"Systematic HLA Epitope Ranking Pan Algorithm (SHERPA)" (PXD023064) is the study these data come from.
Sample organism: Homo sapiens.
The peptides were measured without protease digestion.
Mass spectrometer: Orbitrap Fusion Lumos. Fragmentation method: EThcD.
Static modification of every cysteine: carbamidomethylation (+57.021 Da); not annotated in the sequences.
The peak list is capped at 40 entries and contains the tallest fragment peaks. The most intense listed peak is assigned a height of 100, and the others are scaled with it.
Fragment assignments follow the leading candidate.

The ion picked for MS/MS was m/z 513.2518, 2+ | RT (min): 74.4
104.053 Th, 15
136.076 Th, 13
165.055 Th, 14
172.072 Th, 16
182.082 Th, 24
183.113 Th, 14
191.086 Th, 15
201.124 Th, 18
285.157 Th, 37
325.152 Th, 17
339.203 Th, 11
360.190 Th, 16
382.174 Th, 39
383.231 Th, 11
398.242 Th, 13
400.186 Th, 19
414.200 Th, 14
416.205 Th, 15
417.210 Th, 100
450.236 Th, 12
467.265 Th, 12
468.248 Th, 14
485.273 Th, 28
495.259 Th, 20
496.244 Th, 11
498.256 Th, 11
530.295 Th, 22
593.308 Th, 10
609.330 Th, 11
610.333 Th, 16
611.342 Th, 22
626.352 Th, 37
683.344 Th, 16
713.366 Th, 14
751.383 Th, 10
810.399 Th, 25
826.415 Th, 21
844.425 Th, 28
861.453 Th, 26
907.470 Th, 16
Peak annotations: y1 = 182.082; y6 = 683.344; b4 = 400.186; b6 = 626.352; b8 = 844.425; c3 = 360.190; c4 = 417.210; c5 = 530.295; c8 = 861.453; b3-18 = 325.152; b4-18 = 382.174; b5-18 = 495.259; b5-17 = 496.244; b6-17 = 609.330; b8-18 = 826.415; c4-1 = 416.205; a2 = 201.124; internal NG = 172.072; internal NGL = 285.157; internal NGLI = 398.242; imm M = 104.053; imm Y = 136.076
Matches:
#1 EVNGLISMY (99%)
Calculated mass: 1024.4899 Da
Mass error: -0.9 ppm
Protein match: 116 kDa U5 small nuclear ribonucleoprotein component (EFTUD2, Q15029)
Taxon: Homo sapiens
Residues whose order the peaks leave open: E1-N3, S7-M8